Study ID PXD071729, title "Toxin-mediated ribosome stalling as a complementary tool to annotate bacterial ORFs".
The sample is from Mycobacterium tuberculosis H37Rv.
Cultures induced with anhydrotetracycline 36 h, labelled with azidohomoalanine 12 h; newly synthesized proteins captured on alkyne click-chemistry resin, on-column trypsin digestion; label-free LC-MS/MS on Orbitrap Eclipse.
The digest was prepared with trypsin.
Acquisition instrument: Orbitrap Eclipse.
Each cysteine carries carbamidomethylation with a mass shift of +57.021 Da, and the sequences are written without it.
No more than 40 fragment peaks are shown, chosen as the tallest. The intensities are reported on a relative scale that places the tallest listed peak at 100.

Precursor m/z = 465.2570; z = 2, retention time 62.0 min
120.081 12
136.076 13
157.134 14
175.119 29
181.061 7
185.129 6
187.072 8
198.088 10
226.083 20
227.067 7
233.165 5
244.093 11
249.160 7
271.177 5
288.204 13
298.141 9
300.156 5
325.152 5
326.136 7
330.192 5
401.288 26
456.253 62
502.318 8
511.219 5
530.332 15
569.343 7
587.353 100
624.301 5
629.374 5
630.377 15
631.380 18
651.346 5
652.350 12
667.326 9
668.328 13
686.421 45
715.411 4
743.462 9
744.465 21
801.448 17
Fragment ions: 587.353 (y5), 456.253 (precursor-H2O^2), 686.421 (y6), 175.119 (y1), 401.288 (y3), 226.083 (b2-H2O), 801.448 (y7), 530.332 (y4), 288.204 (y2), 244.093 (b2), 187.072 (GE internal), 227.067 (b2-NH3), 569.343 (y5-H2O), 326.136 (b3-NH3), 511.219 (b5-H2O), 271.177 (y2-NH3), 325.152 (b3-H2O), 624.301 (b6-H2O), 300.156 (GEL internal)
ID: QDVGELLR
Posterior probability: 99%
Other candidates: none
Modified residues: none
Elemental formula: C39H68N12O14
Bonds covered: 7 of 7
Protein match: NAD-specific glutamate dehydrogenase (gdh, O53203)
Protein's organism: Mycobacterium tuberculosis
Neutral mass: 928.499 Da
Residues whose order the peaks leave open: none